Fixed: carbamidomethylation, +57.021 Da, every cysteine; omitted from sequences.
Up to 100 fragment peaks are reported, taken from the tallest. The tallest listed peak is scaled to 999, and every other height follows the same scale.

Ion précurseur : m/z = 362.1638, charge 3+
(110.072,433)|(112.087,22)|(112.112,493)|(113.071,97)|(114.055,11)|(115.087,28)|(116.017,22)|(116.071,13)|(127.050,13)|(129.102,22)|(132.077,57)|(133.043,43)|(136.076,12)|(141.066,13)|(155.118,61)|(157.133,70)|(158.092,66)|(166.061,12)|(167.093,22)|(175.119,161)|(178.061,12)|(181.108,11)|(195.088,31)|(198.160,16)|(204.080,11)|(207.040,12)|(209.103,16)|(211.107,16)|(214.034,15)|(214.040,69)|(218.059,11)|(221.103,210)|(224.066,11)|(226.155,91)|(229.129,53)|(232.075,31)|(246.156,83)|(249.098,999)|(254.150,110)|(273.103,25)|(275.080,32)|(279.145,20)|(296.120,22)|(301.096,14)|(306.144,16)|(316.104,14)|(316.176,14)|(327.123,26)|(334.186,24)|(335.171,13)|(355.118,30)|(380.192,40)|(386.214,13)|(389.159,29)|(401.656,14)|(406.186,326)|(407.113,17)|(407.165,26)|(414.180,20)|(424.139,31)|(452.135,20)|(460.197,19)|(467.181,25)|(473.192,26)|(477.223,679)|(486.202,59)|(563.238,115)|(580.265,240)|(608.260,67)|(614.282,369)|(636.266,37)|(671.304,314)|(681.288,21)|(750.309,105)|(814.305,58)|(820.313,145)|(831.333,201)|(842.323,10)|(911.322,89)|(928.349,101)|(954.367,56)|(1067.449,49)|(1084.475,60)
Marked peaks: 175.119 (y1 +R), 246.156 (y2 +A), 406.186 (y3 +C), 477.223 (y4 +A), 614.282 (y5 +H), 671.304 (y6 +G), 831.333 (y7 +C), 473.192 (y8++ +N), 254.150 (b2 +(+26.02)-IN), 414.180 (b3 +C), 608.260 (b5 +GH), 158.092 (y1-NH3), 229.129 (y2-NH3), 389.159 (y3-NH3), 460.197 (y4-NH3), 814.305 (y7-NH3), 928.349 (y8-NH3), 296.120 (b5-NH3++), 112.112 (a1), 226.155 (a2), 580.265 (a5), 1084.475 (precursor), 167.093 (internal GH-CO), 181.108 (internal HA-CO), 195.088 (internal GH), 204.080 (internal AC-CO), 209.103 (internal HA), 218.059 (internal CG), 232.075 (internal AC), 275.080 (internal NC), 355.118 (internal CGH), 110.072 (Imm-H), 112.087 (Imm-R-NH3), 133.043 (Imm-C(cam))
Assignment: (+26.02)-INCGHACAR (85%)
Modifications: an acetaldehyde adduct on the N-terminus; Mass error: -0.6 ppm; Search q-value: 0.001; Neutral mass: 1083.470 Da

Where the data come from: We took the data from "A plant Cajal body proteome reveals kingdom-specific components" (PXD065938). Organism(s): Nicotiana benthamiana. Sample conditions: material: leaf; extract: streptavidin-enriched biotinylated proteins; treatment: biotin labelling; method: Q Exactive HF, top7; pooled peak list. Enzyme used for proteolysis: trypsin. Fragments with a clear isotope pattern were recalculated as singly charged ions.